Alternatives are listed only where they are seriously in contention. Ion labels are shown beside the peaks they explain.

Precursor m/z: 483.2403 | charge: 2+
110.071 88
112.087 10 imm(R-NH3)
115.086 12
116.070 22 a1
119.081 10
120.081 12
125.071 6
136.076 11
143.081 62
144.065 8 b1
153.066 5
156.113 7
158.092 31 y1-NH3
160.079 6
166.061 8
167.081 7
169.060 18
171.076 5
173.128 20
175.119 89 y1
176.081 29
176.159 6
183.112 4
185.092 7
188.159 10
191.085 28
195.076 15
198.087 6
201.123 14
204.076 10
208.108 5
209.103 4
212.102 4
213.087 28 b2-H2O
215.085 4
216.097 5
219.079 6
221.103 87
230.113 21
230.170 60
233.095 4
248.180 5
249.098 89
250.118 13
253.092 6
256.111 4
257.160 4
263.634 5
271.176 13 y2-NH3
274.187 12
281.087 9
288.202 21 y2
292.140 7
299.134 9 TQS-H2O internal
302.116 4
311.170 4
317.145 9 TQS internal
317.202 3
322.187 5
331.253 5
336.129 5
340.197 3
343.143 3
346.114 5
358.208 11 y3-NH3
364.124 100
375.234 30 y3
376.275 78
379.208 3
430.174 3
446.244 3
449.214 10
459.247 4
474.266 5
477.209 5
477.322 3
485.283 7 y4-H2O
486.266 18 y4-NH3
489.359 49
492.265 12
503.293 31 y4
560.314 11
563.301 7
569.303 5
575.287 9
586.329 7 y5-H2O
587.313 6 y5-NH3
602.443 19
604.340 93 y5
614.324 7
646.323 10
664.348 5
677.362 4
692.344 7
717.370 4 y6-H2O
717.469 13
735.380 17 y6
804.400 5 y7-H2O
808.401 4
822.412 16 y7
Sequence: (ac)-TSMTQSLR
ID confidence: almost certain, 99%
Modifications: acetylation on the N-terminus
Precursor mass error: +1.3 ppm
Intensity explained: 29%
Protein match: Acyl-coenzyme A thioesterase 13 (ACOT13, Q9NPJ3)
Residues: 2-9
Order not fixed by the main ion series: none

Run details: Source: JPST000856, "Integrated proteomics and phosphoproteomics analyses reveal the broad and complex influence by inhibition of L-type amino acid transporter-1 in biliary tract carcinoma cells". The material is from Homo sapiens. The sample: strain: KKU-213; material: biliary tract cancer cells; extract: whole proteome. Enzymatic digestion was performed using trypsin. Analysis was carried out on Q Exactive.